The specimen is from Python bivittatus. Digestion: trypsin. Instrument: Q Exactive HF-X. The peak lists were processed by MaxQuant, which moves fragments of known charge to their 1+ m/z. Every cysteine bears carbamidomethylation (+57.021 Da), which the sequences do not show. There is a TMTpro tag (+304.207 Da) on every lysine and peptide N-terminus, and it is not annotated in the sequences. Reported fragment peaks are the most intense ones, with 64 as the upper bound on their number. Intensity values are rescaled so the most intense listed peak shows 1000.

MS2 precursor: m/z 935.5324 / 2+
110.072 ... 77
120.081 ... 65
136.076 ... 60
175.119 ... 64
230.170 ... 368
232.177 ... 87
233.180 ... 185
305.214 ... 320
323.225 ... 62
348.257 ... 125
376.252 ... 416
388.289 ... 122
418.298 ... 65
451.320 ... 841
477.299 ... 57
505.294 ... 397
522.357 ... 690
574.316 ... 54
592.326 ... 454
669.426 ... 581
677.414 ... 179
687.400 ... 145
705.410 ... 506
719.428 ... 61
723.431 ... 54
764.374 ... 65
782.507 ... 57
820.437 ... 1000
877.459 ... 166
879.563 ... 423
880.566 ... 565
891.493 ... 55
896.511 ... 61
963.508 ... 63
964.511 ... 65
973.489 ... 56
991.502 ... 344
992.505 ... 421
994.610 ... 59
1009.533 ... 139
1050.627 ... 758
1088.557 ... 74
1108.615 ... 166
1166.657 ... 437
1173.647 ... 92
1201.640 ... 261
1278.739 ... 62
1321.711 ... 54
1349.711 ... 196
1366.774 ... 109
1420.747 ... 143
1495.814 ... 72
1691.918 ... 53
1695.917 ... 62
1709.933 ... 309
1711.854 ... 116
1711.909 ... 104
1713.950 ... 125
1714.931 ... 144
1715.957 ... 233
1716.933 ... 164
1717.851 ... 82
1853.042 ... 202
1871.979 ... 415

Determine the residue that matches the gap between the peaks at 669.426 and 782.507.
It works out to 113.081, which fits leucine or isoleucine (L/I) (residue mass 113.084).

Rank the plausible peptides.
AESLN(deam)GNPLFAK
Probability: 0.99
Alternative assignments: n/a

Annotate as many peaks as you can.
120.081 → imm F
305.214 → cleaved tag
348.257 → a1
376.252 → b1
451.320 → y1
477.299 → a2
505.294 → b2
522.357 → y2
574.316 → b3-H2O
592.326 → b3
669.426 → y3
677.414 → a4
687.400 → b4-H2O
705.410 → b4
782.507 → y4
820.437 → b5
877.459 → b6
879.563 → y5
963.508 → a7
964.511 → a7 isotope
973.489 → b7-H2O
991.502 → b7
992.505 → b7 isotope
1050.627 → y7
1088.557 → b8
1173.647 → a9
1201.640 → b9
1278.739 → y9

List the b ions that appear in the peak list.
b1, b2, b3, b4, b5, b6, b7, b8 and b9.

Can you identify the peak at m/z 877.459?
Peak m/z 877.459 -> b6: the first 6 residues (AESLNG), charge 1+.

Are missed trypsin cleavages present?
None.

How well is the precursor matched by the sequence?
Theoretical m/z 935.5319; mass error +0.5 ppm.